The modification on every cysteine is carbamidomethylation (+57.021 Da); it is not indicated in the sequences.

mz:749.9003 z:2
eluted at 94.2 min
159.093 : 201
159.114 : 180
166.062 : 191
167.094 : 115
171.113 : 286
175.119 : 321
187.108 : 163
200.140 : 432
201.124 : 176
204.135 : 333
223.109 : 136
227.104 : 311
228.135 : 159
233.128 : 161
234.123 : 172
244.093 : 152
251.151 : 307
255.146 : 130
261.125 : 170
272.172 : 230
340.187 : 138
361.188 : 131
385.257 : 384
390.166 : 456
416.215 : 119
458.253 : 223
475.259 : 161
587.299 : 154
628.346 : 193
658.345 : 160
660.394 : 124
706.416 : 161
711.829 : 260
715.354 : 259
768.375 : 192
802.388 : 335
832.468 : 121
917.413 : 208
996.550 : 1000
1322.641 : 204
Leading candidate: YPEIPLQASDPLR (prob. 0.99)
Calculated monoisotopic mass: 1497.7827 Da
Bond coverage: 5 of 12
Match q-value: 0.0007
From protein: Glutathione S-transferase omega 1 (692819, Q2F689)
Position in protein: 92-104
Observed mass: 1497.786 Da
Residues whose order the peaks leave open: Y1-P2, P5-D10, P11-L12
Peak annotations: y9 (996.55), b3 (390.17), y3 (385.26), y1 (175.12), b2 (261.13), a2 (233.13), internal-PEI (340.19)

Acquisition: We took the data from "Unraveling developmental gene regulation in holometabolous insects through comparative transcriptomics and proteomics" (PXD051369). Sampled organism(s): Bombyx mori. Conditions of this sample: material: whole animal; time: egg, freshly laid (white); stage: egg. The protease here was trypsin. Fragmentation was carried out by HCD, with Orbitrap Exploris 480 as the instrument.